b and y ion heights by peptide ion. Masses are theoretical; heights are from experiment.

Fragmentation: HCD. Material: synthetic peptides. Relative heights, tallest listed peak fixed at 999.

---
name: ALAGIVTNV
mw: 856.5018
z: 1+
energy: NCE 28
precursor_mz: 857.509
peakList:
  - productMz: 740.430
    rel_int: 50
    annotation: "b8"
  - productMz: 673.388
    rel_int: 40
    annotation: "y7"
  - productMz: 626.387
    rel_int: 140
    annotation: "b7"
  - productMz: 602.351
    rel_int: 30
    annotation: "y6"
  - productMz: 545.329
    rel_int: 20
    annotation: "y5"
  - productMz: 525.340
    rel_int: 440
    annotation: "b6"
  - productMz: 432.245
    rel_int: 190
    annotation: "y4"
  - productMz: 426.271
    rel_int: 999
    annotation: "b5"
  - productMz: 333.177
    rel_int: 200
    annotation: "y3"
  - productMz: 313.187
    rel_int: 969
    annotation: "b4"
  - productMz: 256.166
    rel_int: 70
    annotation: "b3"
  - productMz: 232.129
    rel_int: 210
    annotation: "y2"
  - productMz: 185.128
    rel_int: 70
    annotation: "b2"

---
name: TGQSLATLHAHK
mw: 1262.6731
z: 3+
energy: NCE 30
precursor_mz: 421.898
peakList:
  - productMz: 977.553
    rel_int: 290
    annotation: "y9"
  - productMz: 890.521
    rel_int: 200
    annotation: "y8"
  - productMz: 777.437
    rel_int: 999
    annotation: "y7"
  - productMz: 706.399
    rel_int: 679
    annotation: "y6"
  - productMz: 605.352
    rel_int: 390
    annotation: "y5"
  - productMz: 581.820
    rel_int: 220
    annotation: "y11^2+"
  - productMz: 559.291
    rel_int: 30
    annotation: "b11^2+"
  - productMz: 558.288
    rel_int: 10
    annotation: "b6"
  - productMz: 553.309
    rel_int: 70
    annotation: "y10^2+"
  - productMz: 492.268
    rel_int: 589
    annotation: "y4"
  - productMz: 489.280
    rel_int: 509
    annotation: "y9^2+"
  - productMz: 445.764
    rel_int: 260
    annotation: "y8^2+"
  - productMz: 389.222
    rel_int: 490
    annotation: "y7^2+"
  - productMz: 374.167
    rel_int: 70
    annotation: "b4"
  - productMz: 355.209
    rel_int: 410
    annotation: "y3"
  - productMz: 353.703
    rel_int: 230
    annotation: "y6^2+"
  - productMz: 303.180
    rel_int: 90
    annotation: "y5^2+"
  - productMz: 287.135
    rel_int: 140
    annotation: "b3"
  - productMz: 284.172
    rel_int: 380
    annotation: "y2"
  - productMz: 246.638
    rel_int: 90
    annotation: "y4^2+"
  - productMz: 159.076
    rel_int: 789
    annotation: "b2"
  - productMz: 147.113
    rel_int: 310
    annotation: "y1"

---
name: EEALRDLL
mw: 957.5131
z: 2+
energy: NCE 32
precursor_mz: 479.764
peakList:
  - productMz: 829.478
    rel_int: 84
    annotation: "y7"
  - productMz: 827.426
    rel_int: 74
    annotation: "b7"
  - productMz: 714.342
    rel_int: 105
    annotation: "b6"
  - productMz: 700.435
    rel_int: 999
    annotation: "y6"
  - productMz: 629.398
    rel_int: 368
    annotation: "y5"
  - productMz: 516.314
    rel_int: 389
    annotation: "y4"
  - productMz: 259.092
    rel_int: 105
    annotation: "b2"
  - productMz: 245.186
    rel_int: 42
    annotation: "y2"
  - productMz: 132.102
    rel_int: 305
    annotation: "y1"

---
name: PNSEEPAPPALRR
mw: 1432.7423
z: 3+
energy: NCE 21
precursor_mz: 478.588
peakList:
  - productMz: 725.310
    rel_int: 70
    annotation: "b7"
  - productMz: 709.447
    rel_int: 20
    annotation: "y6"
  - productMz: 668.852
    rel_int: 679
    annotation: "y12^2+"
  - productMz: 630.323
    rel_int: 20
    annotation: "b12^2+"
  - productMz: 611.831
    rel_int: 999
    annotation: "y11^2+"
  - productMz: 568.315
    rel_int: 160
    annotation: "y10^2+"
  - productMz: 557.220
    rel_int: 140
    annotation: "b5"
  - productMz: 503.793
    rel_int: 230
    annotation: "y9^2+"
  - productMz: 439.272
    rel_int: 659
    annotation: "y8^2+"
  - productMz: 428.178
    rel_int: 50
    annotation: "b4"
  - productMz: 390.746
    rel_int: 20
    annotation: "y7^2+"
  - productMz: 355.227
    rel_int: 230
    annotation: "y6^2+"
  - productMz: 299.135
    rel_int: 60
    annotation: "b3"
  - productMz: 212.103
    rel_int: 250
    annotation: "b2"
  - productMz: 175.119
    rel_int: 20
    annotation: "y1"

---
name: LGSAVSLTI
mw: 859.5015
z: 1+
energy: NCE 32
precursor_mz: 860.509
peakList:
  - productMz: 729.414
    rel_int: 94
    annotation: "b8"
  - productMz: 628.366
    rel_int: 129
    annotation: "b7"
  - productMz: 532.334
    rel_int: 35
    annotation: "y5"
  - productMz: 515.282
    rel_int: 329
    annotation: "b6"
  - productMz: 433.266
    rel_int: 35
    annotation: "y4"
  - productMz: 428.250
    rel_int: 458
    annotation: "b5"
  - productMz: 346.234
    rel_int: 35
    annotation: "y3"
  - productMz: 329.182
    rel_int: 999
    annotation: "b4"
  - productMz: 258.145
    rel_int: 776
    annotation: "b3"
  - productMz: 233.150
    rel_int: 623
    annotation: "y2"
  - productMz: 171.113
    rel_int: 259
    annotation: "b2"
  - productMz: 132.102
    rel_int: 24
    annotation: "y1"

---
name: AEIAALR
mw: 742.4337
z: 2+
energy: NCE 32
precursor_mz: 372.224
peakList:
  - productMz: 672.404
    rel_int: 60
    annotation: "y6"
  - productMz: 543.361
    rel_int: 889
    annotation: "y5"
  - productMz: 430.277
    rel_int: 999
    annotation: "y4"
  - productMz: 359.240
    rel_int: 280
    annotation: "y3"
  - productMz: 314.171
    rel_int: 30
    annotation: "b3"
  - productMz: 288.203
    rel_int: 70
    annotation: "y2"
  - productMz: 201.087
    rel_int: 420
    annotation: "b2"
  - productMz: 175.119
    rel_int: 350
    annotation: "y1"

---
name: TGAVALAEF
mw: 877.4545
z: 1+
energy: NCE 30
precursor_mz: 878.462
peakList:
  - productMz: 713.383
    rel_int: 110
    annotation: "b8"
  - productMz: 584.340
    rel_int: 260
    annotation: "b7"
  - productMz: 513.303
    rel_int: 500
    annotation: "b6"
  - productMz: 400.219
    rel_int: 999
    annotation: "b5"
  - productMz: 329.182
    rel_int: 380
    annotation: "b4"
  - productMz: 295.129
    rel_int: 120
    annotation: "y2"
  - productMz: 230.114
    rel_int: 529
    annotation: "b3"
  - productMz: 159.076
    rel_int: 100
    annotation: "b2"

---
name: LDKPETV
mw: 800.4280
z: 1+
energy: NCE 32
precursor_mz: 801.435
peakList:
  - productMz: 688.351
    rel_int: 50
    annotation: "y6"
  - productMz: 684.356
    rel_int: 110
    annotation: "b6"
  - productMz: 583.309
    rel_int: 100
    annotation: "b5"
  - productMz: 573.324
    rel_int: 260
    annotation: "y5"
  - productMz: 454.266
    rel_int: 60
    annotation: "b4"
  - productMz: 445.229
    rel_int: 999
    annotation: "y4"
  - productMz: 357.213
    rel_int: 70
    annotation: "b3"
  - productMz: 348.177
    rel_int: 40
    annotation: "y3"
  - productMz: 229.118
    rel_int: 20
    annotation: "b2"
  - productMz: 219.134
    rel_int: 150
    annotation: "y2"
  - productMz: 118.086
    rel_int: 20
    annotation: "y1"

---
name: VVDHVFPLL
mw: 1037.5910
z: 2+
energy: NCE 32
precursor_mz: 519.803
peakList:
  - productMz: 907.504
    rel_int: 230
    annotation: "b8"
  - productMz: 697.367
    rel_int: 999
    annotation: "b6"
  - productMz: 550.298
    rel_int: 380
    annotation: "b5"
  - productMz: 451.230
    rel_int: 250
    annotation: "b4"
  - productMz: 397.713
    rel_int: 380
    annotation: "b7^2+"
  - productMz: 349.187
    rel_int: 200
    annotation: "b6^2+"
  - productMz: 342.239
    rel_int: 260
    annotation: "y3"
  - productMz: 245.186
    rel_int: 300
    annotation: "y2"
  - productMz: 199.144
    rel_int: 150
    annotation: "b2"
  - productMz: 132.102
    rel_int: 809
    annotation: "y1"

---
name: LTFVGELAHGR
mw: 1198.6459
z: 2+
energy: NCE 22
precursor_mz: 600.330
peakList:
  - productMz: 1086.569
    rel_int: 40
    annotation: "y10"
  - productMz: 1025.542
    rel_int: 20
    annotation: "b10"
  - productMz: 985.521
    rel_int: 270
    annotation: "y9"
  - productMz: 968.520
    rel_int: 80
    annotation: "b9"
  - productMz: 838.453
    rel_int: 340
    annotation: "y8"
  - productMz: 831.461
    rel_int: 40
    annotation: "b8"
  - productMz: 760.424
    rel_int: 50
    annotation: "b7"
  - productMz: 739.385
    rel_int: 989
    annotation: "y7"
  - productMz: 682.363
    rel_int: 140
    annotation: "y6"
  - productMz: 647.340
    rel_int: 60
    annotation: "b6"
  - productMz: 553.320
    rel_int: 210
    annotation: "y5"
  - productMz: 543.788
    rel_int: 350
    annotation: "y10^2+"
  - productMz: 518.297
    rel_int: 30
    annotation: "b5"
  - productMz: 493.264
    rel_int: 999
    annotation: "y9^2+"
  - productMz: 461.276
    rel_int: 180
    annotation: "b4"
  - productMz: 440.236
    rel_int: 210
    annotation: "y4"
  - productMz: 419.730
    rel_int: 120
    annotation: "y8^2+"
  - productMz: 370.196
    rel_int: 60
    annotation: "y7^2+"
  - productMz: 369.199
    rel_int: 190
    annotation: "y3"
  - productMz: 362.207
    rel_int: 220
    annotation: "b3"
  - productMz: 232.140
    rel_int: 150
    annotation: "y2"
  - productMz: 215.139
    rel_int: 200
    annotation: "b2"
  - productMz: 175.119
    rel_int: 50
    annotation: "y1"

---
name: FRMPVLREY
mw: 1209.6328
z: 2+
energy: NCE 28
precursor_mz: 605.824
peakList:
  - productMz: 907.471
    rel_int: 989
    annotation: "y7"
  - productMz: 776.430
    rel_int: 999
    annotation: "y6"
  - productMz: 744.423
    rel_int: 330
    annotation: "b6"
  - productMz: 679.377
    rel_int: 60
    annotation: "y5"
  - productMz: 631.338
    rel_int: 300
    annotation: "b5"
  - productMz: 580.309
    rel_int: 110
    annotation: "y4"
  - productMz: 532.289
    rel_int: 90
    annotation: "y8^2+"
  - productMz: 515.287
    rel_int: 629
    annotation: "b8^2+"
  - productMz: 467.225
    rel_int: 50
    annotation: "y3"
  - productMz: 454.239
    rel_int: 110
    annotation: "y7^2+"
  - productMz: 450.765
    rel_int: 729
    annotation: "b7^2+"
  - productMz: 435.217
    rel_int: 240
    annotation: "b3"
  - productMz: 388.719
    rel_int: 70
    annotation: "y6^2+"
  - productMz: 311.124
    rel_int: 30
    annotation: "y2"
  - productMz: 304.177
    rel_int: 509
    annotation: "b2"
  - productMz: 182.081
    rel_int: 210
    annotation: "y1"

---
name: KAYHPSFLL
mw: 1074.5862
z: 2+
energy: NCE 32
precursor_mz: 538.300
peakList:
  - productMz: 947.499
    rel_int: 90
    annotation: "y8"
  - productMz: 944.499
    rel_int: 330
    annotation: "b8"
  - productMz: 876.461
    rel_int: 30
    annotation: "y7"
  - productMz: 831.415
    rel_int: 959
    annotation: "b7"
  - productMz: 713.398
    rel_int: 50
    annotation: "y6"
  - productMz: 684.346
    rel_int: 230
    annotation: "b6"
  - productMz: 597.314
    rel_int: 50
    annotation: "b5"
  - productMz: 576.339
    rel_int: 290
    annotation: "y5"
  - productMz: 500.262
    rel_int: 999
    annotation: "b4"
  - productMz: 472.753
    rel_int: 210
    annotation: "b8^2+"
  - productMz: 416.211
    rel_int: 420
    annotation: "b7^2+"
  - productMz: 392.254
    rel_int: 20
    annotation: "y3"
  - productMz: 363.203
    rel_int: 60
    annotation: "b3"
  - productMz: 342.677
    rel_int: 529
    annotation: "b6^2+"
  - productMz: 299.161
    rel_int: 20
    annotation: "b5^2+"
  - productMz: 250.634
    rel_int: 20
    annotation: "b4^2+"
  - productMz: 245.186
    rel_int: 360
    annotation: "y2"
  - productMz: 200.139
    rel_int: 30
    annotation: "b2"
  - productMz: 132.102
    rel_int: 719
    annotation: "y1"